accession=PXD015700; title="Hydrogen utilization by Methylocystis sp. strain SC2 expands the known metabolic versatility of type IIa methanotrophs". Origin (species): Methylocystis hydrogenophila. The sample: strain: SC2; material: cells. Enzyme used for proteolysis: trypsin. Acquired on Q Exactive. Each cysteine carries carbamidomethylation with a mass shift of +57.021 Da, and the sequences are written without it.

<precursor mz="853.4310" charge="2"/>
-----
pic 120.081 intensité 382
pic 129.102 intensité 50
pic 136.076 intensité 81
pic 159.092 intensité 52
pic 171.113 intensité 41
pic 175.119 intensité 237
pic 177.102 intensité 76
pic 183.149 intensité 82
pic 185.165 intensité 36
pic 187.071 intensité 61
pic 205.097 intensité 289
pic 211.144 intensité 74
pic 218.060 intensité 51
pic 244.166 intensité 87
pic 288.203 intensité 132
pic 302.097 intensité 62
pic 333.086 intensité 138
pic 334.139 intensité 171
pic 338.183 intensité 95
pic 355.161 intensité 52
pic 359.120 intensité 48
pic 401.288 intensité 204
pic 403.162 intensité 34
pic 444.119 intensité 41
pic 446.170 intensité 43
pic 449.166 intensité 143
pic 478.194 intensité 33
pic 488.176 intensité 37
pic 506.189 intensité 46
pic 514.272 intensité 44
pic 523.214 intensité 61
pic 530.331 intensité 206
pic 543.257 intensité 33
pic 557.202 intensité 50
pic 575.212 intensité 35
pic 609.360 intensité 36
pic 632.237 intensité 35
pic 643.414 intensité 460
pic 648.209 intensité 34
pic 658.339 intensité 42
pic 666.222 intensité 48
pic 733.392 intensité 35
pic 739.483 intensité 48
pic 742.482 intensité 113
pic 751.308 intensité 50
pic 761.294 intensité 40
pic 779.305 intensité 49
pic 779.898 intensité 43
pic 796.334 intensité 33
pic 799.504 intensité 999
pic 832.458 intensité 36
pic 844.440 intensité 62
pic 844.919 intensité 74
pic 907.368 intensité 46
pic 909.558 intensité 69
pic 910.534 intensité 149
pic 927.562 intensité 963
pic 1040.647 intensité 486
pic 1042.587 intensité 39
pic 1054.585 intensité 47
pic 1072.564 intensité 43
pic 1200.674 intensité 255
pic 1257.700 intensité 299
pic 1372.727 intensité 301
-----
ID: FGEDGCIQGVLELLR
Reliability: 99%
Modifications: only the fixed ones; Mass error: -1.8 ppm; Intensity explained: 83%; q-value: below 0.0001; Protein: D-alanine--D-alanine ligase (ddl, A0A9W6GW83); Precursor neutral mass: 1704.847 Da; Order not shown by the fragments: none
Interpreted peaks: [(120.081, "immonium F"), (175.119, "y1"), (177.102, "a2"), (187.071, "int GE"), (205.097, "b2"), (218.060, "int GC"), (288.203, "y2"), (302.097, "int GED"), (333.086, "int DGC"), (334.139, "b3"), (359.120, "int GEDG"), (401.288, "y3"), (446.170, "int DGCI"), (449.166, "b4"), (478.194, "a5"), (488.176, "b5-H2O"), (506.189, "b5"), (530.331, "y4"), (643.414, "y5"), (648.209, "b6-H2O"), (666.222, "b6"), (742.482, "y6"), (751.308, "a7"), (761.294, "b7-H2O"), (779.305, "b7"), (779.898, "y14++"), (799.504, "y7"), (844.919, "prec-NH3++"), (907.368, "b8"), (909.558, "y8-H2O"), (910.534, "y8-NH3"), (927.562, "y8"), (1040.647, "y9"), (1200.674, "y10"), (1257.700, "y11"), (1372.727, "y12")]